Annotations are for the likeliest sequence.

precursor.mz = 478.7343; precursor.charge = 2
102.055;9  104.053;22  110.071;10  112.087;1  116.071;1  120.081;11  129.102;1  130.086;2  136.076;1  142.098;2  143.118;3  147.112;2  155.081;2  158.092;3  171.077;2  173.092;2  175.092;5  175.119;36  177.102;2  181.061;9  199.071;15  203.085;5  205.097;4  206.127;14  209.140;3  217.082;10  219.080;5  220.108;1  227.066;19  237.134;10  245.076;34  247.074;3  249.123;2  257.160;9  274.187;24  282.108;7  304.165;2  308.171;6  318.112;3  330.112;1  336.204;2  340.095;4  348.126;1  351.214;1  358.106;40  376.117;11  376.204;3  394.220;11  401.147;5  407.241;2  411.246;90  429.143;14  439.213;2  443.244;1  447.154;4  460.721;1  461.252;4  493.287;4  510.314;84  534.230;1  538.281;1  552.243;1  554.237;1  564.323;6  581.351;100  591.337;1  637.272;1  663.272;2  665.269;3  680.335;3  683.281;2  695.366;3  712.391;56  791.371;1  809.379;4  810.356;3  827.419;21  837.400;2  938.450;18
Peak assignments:
  175.119 y1
  274.187 y2
  411.246 y3
  510.314 y4
  581.351 y5
  712.391 y6
  827.419 y7
  245.076 b2
  376.117 b3
  447.154 b4
  683.281 b6
  158.092 y1-NH3
  257.160 y2-NH3
  394.220 y3-NH3
  493.287 y4-NH3
  564.323 y5-NH3
  695.366 y6-NH3
  227.066 b2-H2O
  358.106 b3-H2O
  429.143 b4-H2O
  665.269 b6-H2O
  102.055 a1
  217.082 a2
  348.126 a3
  203.085 int(MA)
  209.140 int(VH-CO)
  219.080 int(DM-CO)
  237.134 int(VH)
  247.074 int(DM)
  308.171 int(AVH)
  318.112 int(DMA)
  336.204 int(VHV)
  407.241 int(AVHV)
  439.213 int(MAVH)
  104.053 imm(M)
  110.071 imm(H)
  112.087 imm(R-NH3)
Sequences that fit:
* EDMAVHVR | 99%
Mass error: -0.5 ppm
Explained intensity: 82%
Backbone bonds with an ion: 7 of 7
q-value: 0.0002
Observed mass: 955.454 Da

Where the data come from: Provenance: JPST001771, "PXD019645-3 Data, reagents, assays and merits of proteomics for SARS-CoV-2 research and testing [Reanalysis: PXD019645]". Sample conditions: material: cells. Proteolysis: trypsin. Mass spectrometer used: Orbitrap Fusion Lumos.